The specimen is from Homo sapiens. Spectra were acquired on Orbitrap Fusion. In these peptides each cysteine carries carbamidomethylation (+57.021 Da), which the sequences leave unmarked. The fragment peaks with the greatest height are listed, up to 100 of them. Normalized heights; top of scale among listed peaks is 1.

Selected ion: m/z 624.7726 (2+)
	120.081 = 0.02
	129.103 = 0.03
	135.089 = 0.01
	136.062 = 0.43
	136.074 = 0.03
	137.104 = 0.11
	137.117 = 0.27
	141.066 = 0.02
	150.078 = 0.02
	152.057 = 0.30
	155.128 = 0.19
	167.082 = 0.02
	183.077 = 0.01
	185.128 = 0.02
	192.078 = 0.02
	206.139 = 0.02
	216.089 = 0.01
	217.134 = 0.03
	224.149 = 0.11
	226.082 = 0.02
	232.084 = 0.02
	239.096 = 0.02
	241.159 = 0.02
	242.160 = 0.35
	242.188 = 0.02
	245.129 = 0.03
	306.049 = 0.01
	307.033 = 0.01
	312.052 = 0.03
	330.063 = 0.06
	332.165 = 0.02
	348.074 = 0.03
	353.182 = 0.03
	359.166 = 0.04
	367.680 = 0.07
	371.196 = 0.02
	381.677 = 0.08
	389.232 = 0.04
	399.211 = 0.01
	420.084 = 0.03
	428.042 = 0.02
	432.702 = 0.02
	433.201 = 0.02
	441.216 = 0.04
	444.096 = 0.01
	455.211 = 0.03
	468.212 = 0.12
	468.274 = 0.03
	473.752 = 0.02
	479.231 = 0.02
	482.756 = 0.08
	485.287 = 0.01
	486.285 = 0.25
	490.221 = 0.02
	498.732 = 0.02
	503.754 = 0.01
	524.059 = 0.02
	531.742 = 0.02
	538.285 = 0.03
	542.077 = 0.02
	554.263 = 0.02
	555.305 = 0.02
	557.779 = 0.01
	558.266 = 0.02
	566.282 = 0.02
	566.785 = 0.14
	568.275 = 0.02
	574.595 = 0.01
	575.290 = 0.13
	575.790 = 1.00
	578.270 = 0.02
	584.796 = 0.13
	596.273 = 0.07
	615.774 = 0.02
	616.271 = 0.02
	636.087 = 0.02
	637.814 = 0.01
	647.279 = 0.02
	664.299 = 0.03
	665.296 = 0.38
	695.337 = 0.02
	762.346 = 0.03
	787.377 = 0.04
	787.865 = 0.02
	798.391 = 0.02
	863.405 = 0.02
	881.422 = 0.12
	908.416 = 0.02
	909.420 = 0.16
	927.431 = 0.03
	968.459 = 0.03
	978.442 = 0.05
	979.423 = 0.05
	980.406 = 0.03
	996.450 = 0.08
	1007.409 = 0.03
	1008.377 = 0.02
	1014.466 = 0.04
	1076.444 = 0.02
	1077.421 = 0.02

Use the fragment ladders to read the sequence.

The precursor's neutral mass is 1247.531 Da, given m/z 624.7726 and charge 2+.

y ions read from the C-terminal end; the starting point is water plus a proton (19.018):
y1 155.128: +136.110 = K(+8.01)
y2 242.160: +87.032 = S
y3 389.232: +147.072 = F
y4 486.285: +97.053 = P
End of the y ladder to MH+: 762.25 = residues not identified by this step

b series, read from the N-terminus, starting from a proton (1.007):
b(n) 353.182: +352.175 = residues not identified by this step
b(n) 468.212: +115.030 = D
b(n) 596.273: +128.061 = Q
b(n) 1007.409: +411.136 = residues not identified by this step
Going from the last b ion to the whole peptide (MH+ minus water): 223.12 = residues not identified by this step

From b 596.273, y 486.285 and the neutral mass: 166.99 = S(+79.97)

Together the steps give [352.175 Da]DQS[Phospho]PFSK[Label:13C(6)15N(2)], with each open stretch written as its mass.

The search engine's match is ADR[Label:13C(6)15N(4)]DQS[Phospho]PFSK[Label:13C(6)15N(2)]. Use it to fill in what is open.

ADR[Label:13C(6)15N(4)] weighs 352.173, for the gap of 352.175.
Whole peptide: calculated 1247.530 Da, measured 1247.531.

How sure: confident
Labelled peaks: [(575.790, "prec-H3PO4(2+)"), (665.296, "b6-H3PO4"), (242.160, "y2"), (137.117, "y1-H2O"), (486.285, "y4"), (155.128, "y1"), (909.420, "b8-H3PO4"), (468.212, "b4"), (224.149, "y2-H2O"), (482.756, "y8-H3PO4(2+)"), (381.677, "b7-H3PO4(2+)"), (996.450, "b9-H3PO4"), (596.273, "b5"), (389.232, "y3"), (455.211, "b8-H3PO4(2+)"), (1007.409, "b8"), (468.274, "y4-H2O"), (217.134, "int. PF-CO"), (353.182, "b3"), (762.346, "b7-H3PO4"), (245.129, "int. PF"), (616.271, "prec-NH3(2+)"), (615.774, "prec-H2O(2+)"), (332.165, "int. PFS"), (1077.421, "b9-NH3"), (531.742, "y8(2+)"), (498.732, "b9-H3PO4(2+)"), (555.305, "y5-H3PO4"), (798.391, "y7-H3PO4"), (568.275, "a5"), (120.081, "F immonium"), (578.270, "b5-H2O")]